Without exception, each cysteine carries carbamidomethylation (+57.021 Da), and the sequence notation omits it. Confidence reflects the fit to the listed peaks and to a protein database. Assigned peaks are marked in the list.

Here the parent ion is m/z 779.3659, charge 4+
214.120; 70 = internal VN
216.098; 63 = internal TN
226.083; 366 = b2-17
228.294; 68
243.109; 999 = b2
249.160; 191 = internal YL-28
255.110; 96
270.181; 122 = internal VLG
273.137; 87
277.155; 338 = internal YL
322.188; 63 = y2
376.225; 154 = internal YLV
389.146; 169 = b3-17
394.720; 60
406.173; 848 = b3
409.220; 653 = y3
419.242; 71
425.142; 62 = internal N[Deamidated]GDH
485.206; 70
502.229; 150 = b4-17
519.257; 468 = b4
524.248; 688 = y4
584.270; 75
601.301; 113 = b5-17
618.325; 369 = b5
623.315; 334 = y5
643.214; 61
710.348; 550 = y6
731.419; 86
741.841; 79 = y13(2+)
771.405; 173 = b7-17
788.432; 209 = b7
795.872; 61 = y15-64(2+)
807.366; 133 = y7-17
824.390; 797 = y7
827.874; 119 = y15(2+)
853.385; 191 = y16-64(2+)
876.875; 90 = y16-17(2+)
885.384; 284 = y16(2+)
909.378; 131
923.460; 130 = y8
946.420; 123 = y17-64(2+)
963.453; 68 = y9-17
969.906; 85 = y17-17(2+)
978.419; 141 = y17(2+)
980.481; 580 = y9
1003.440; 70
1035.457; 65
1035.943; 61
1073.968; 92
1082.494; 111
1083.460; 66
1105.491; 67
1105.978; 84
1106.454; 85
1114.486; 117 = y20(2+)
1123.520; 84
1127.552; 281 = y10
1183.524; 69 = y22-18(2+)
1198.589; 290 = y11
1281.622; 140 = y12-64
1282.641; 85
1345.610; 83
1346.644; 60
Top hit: NQYLVLGVGTNWN[Deamidated]GDHM[Oxidation]AFGVNSVDSFR (0.90) / NQYLVLGVGTNWN[Deamidated]GDH[Oxidation]MAFGVNSVDSFR (0.10)
Too few site-determining ions to place the modification firmly.
Mods: deamidation on N13 and oxidation on M17
Molecular formula: C137H200N38O44S
Precursor mass error: +1.4 ppm
Intensity explained: 86%
Cleavages seen: 20 of 27
Measured neutral mass: 3113.434 Da
Order not fixed by the main ion series: N1-Q2, L6-G7, G9-N11, G14-D15, H16-M17, F27-R28

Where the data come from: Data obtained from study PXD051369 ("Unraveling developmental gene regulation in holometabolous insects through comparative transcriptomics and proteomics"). The sample was obtained from Bombyx mori. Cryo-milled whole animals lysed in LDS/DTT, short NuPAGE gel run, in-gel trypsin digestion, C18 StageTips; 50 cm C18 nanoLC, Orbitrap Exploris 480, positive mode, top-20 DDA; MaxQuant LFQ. Digested with trypsin. Instrument = Orbitrap Exploris 480; fragmentation = HCD.